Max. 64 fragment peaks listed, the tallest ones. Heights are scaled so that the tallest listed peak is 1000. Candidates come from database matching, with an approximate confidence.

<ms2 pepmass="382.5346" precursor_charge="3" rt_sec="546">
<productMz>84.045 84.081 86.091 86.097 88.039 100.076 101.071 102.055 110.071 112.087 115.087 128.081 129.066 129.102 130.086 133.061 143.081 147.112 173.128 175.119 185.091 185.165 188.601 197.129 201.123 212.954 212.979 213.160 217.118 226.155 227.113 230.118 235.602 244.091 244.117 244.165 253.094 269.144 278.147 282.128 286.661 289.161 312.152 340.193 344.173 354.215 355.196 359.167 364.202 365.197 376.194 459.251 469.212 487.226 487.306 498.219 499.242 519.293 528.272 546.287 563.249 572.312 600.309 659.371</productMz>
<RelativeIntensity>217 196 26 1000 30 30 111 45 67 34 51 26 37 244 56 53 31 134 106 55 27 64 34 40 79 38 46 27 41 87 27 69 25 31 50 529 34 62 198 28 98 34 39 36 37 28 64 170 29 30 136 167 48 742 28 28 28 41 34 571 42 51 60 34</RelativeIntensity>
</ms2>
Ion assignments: y1 at 147.112 | y2 at 244.165 | y4 at 459.251 | y5 at 546.287 | y6 at 659.371 | b3 at 359.167 | b4 at 487.226 | b4^2+ at 244.117 | b5 at 600.309 | b6^2+ at 344.173 | y1-H2O at 129.102 | y1-NH3 at 130.086 | y2-H2O at 226.155 | y3-H2O at 354.215 | y3-NH3 at 355.196 | y5-H2O at 528.272 | b2-NH3 at 227.113 | b4-H2O at 469.212 | b4-NH3^2+ at 235.602 | a5 at 572.312 | int IS-CO at 173.128 | int IS at 201.123 | int DQ at 244.091 | imm. Q-NH3 at 84.045 | imm. K-NH3 at 84.081 | imm. L/I at 86.097 | imm. D at 88.039 | imm. Q at 101.071 | imm. R-NH3 at 112.087
Assignment: SRDQISSQPK
Chance of being right: 99%
PTMs: none | Theoretical neutral mass: 1144.5836 Da | Precursor error: -1.5 ppm | Matched intensity: 75% | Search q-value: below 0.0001 | Source protein: Anamorsin (CIAPIN1, Q5EAC7) | Species: Bos taurus | Observed mass: 1144.582 Da | Residues the ladder does not order: S1-D3, S7-Q8

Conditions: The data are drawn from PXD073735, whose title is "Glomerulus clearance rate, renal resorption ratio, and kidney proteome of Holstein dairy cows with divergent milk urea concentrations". The sample originates from Bos taurus. The sample: strain: German Holstein; material: kidney cortex and medulla; medium: total mixed ration, 15% crude protein. Digestion: trypsin. Spectrometer: Q Exactive HF.